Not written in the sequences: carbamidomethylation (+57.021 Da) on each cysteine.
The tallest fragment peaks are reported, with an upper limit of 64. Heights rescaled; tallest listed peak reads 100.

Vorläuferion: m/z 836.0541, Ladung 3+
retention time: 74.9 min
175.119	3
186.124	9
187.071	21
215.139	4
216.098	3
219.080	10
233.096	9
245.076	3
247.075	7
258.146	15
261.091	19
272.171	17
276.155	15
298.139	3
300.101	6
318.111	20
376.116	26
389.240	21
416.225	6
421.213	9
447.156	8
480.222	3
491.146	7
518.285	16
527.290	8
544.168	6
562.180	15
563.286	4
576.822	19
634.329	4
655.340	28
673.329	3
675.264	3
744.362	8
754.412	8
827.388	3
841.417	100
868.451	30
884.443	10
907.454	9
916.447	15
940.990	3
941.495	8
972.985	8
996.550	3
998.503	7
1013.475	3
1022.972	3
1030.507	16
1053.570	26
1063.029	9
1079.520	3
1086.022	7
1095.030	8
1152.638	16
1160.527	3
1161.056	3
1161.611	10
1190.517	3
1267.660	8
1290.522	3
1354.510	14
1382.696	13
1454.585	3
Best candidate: ADMEDLM[Oxidation]SSKDDVGKNVHELEK, probability 99%
Modifications: oxidation on M7
Theoretical neutral mass: 2505.1363 Da
Matched intensity: 73%
Organism: Mus musculus
Observed mass: 2505.140 Da
Annotated peaks:
m/z 186.124: internal GK
m/z 187.071: b_2
m/z 219.080: internal DM-CO
m/z 233.096: internal ME-CO
m/z 245.076: internal ED
m/z 247.075: internal DM
m/z 258.146: y_2-H2O
m/z 261.091: internal ME
m/z 276.155: y_2
m/z 300.101: b_3-H2O
m/z 318.111: b_3
m/z 376.116: internal DME
m/z 389.240: y_3
m/z 447.156: b_4
m/z 480.222: internal NVHE
m/z 491.146: internal DMED
m/z 518.285: y_4
m/z 527.290: y_9++
m/z 544.168: b_5-H2O
m/z 562.180: b_5
m/z 576.822: y_10++
m/z 634.329: y_11++
m/z 655.340: y_5
m/z 675.264: b_6
m/z 754.412: y_6
m/z 868.451: y_7
m/z 884.443: y_16-CH4SO++
m/z 907.454: y_16-H2O++
m/z 916.447: y_16++
m/z 940.990: y_17-CH4SO++
m/z 941.495: y_17-CH4SO++ iso1
m/z 972.985: y_17++
m/z 996.550: y_8
m/z 998.503: y_18-CH4SO++
m/z 1030.507: y_18++
m/z 1053.570: y_9
m/z 1063.029: y_19-CH4SO++
m/z 1086.022: y_19-H2O++
m/z 1095.030: y_19++
m/z 1152.638: y_10
m/z 1160.527: y_20++
m/z 1267.660: y_11
m/z 1290.522: b_12-CH4SO
m/z 1354.510: b_12
m/z 1382.696: y_12

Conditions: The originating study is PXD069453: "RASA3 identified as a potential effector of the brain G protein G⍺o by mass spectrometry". The sample derives from Mus musculus. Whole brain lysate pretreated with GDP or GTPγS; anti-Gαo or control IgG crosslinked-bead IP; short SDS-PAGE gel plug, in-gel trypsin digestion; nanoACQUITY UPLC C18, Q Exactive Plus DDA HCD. Conditions of this sample: material: whole brain lysate immunoprecipitate; treatment: anti-Gαo IP, GDP; dose: 100 µM nucleotide; extract: gel plug in-gel tryptic digest. Protein digestion was performed with trypsin. The experiment used Q Exactive Plus as its mass spectrometer.